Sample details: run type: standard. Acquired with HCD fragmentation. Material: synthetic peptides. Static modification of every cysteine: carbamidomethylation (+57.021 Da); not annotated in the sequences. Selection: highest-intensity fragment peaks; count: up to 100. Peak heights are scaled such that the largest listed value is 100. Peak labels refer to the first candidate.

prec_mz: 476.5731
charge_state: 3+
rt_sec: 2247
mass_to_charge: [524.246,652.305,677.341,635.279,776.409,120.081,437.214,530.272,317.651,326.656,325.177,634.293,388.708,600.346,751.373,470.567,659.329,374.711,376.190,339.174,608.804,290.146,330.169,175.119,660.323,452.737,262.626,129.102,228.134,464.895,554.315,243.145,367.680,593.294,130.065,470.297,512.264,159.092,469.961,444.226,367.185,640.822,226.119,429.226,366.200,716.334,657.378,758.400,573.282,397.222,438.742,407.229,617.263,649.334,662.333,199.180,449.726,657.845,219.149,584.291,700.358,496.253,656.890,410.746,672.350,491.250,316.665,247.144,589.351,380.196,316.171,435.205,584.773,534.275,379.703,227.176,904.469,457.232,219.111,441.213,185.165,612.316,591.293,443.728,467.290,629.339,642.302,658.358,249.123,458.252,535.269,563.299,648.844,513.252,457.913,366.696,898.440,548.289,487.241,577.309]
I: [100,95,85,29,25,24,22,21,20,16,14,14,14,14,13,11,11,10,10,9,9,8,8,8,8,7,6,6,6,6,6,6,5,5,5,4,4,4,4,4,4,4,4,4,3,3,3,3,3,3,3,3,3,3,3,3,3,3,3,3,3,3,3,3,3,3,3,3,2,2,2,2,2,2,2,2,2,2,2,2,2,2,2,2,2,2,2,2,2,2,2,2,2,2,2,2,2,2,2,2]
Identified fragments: 175.119 y(1); 290.146 y(2); 437.214 y(3); 219.111 y(3)^2; 524.246 y(4); 262.626 y(4)^2; 652.305 y(5); 326.656 y(5)^2; 751.373 y(6); 376.190 y(6)^2; 898.440 y(7); 449.726 y(7)^2; 243.145 b(2); 429.226 b(3); 530.272 b(4); 677.341 b(5); 339.174 b(5)^2; 776.409 b(6); 388.708 b(6)^2; 904.469 b(7); 452.737 b(7)^2; 496.253 b(8)^2; 634.293 y(5)-18; 635.279 y(5)-17; 317.651 y(5)-18^2; 367.185 y(6)-18^2; 367.680 y(6)-17^2; 441.213 y(7)-17^2; 584.773 y(9)-17^2; 226.119 b(2)-17; 512.264 b(4)-18; 659.329 b(5)-18; 330.169 b(5)-18^2; 758.400 b(6)-18; 379.703 b(6)-18^2; 380.196 b(6)-17^2; 443.728 b(7)-18^2; 444.226 b(7)-17^2; 470.567 precursor-18^3; 219.149 int. FV-28; 228.134 int. VQ; 247.144 int. FV; 249.123 int. TF; 435.205 int. WTF; 534.275 int. WTFV; 563.299 int. KWTF; 120.081 imm(F); 159.092 imm(W)
Assignment: NKWTFVQSFDR
ID confidence: very high
Mods: none
Intensity explained: 77%
Backbone bonds with an ion: 9 of 10
Neutral mass: 1426.697 Da